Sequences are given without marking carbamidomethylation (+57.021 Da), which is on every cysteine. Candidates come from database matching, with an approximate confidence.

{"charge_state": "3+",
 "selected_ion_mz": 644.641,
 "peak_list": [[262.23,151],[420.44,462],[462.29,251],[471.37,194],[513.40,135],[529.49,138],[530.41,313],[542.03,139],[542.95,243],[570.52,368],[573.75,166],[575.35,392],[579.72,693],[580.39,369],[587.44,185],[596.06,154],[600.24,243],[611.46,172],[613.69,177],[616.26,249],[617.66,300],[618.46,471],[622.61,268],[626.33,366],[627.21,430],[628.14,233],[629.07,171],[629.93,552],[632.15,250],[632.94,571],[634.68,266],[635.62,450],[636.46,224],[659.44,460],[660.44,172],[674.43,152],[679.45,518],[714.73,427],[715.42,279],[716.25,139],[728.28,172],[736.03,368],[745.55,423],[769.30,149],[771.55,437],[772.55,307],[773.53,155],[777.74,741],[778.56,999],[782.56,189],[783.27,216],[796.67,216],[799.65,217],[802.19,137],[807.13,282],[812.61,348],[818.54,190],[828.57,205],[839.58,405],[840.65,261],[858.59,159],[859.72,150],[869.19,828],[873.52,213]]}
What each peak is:
| m/z | ion |
|---|---|
| 262.23 | y2+ +DK |
| 462.29 | y4+ +AE |
| 575.35 | y5+ +I |
| 674.43 | y6+ +V |
| 745.55 | y7+ +A |
| 778.56 | y13++ |
| 807.13 | y14++ +G |
| 629.93 | b11++ |
| 679.45 | b12++ +V |
| 736.03 | b13++ +I |
| 771.55 | b14++ +A |
Shortlist:
  DGFGENKYFEAVIAEDK 0.99
Elemental formula: C87H126N20O30; Theoretical neutral mass: 1930.8949 Da; Bond coverage: 8 of 16; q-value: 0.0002; Neutral mass: 1930.901 Da; Order not shown by the fragments: D1-F3, E5-E10, D16-K17

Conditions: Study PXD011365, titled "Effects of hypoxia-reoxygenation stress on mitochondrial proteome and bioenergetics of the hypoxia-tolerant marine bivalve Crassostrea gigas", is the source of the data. Derived from Magallana gigas. Experimental condition: material: gill mitochondria; extract: phosphoprotein-enriched mitochondrial proteins. The proteins were cleaved with trypsin. Fragment tolerance: 0.5 m/z.